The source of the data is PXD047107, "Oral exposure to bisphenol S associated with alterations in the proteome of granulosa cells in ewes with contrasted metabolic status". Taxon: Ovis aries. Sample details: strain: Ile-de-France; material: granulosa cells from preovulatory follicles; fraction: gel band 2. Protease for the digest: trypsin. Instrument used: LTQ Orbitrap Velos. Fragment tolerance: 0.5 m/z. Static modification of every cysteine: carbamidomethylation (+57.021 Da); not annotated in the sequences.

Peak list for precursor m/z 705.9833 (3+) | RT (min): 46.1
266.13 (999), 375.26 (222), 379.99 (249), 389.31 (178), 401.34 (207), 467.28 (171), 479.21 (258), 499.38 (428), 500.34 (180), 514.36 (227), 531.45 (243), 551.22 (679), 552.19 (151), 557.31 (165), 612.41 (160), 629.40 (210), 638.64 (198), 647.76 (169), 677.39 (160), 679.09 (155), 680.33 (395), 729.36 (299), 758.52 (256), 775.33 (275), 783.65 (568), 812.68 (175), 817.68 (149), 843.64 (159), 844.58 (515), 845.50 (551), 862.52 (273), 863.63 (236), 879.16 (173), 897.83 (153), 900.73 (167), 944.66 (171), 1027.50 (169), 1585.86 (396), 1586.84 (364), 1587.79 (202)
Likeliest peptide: no reliable match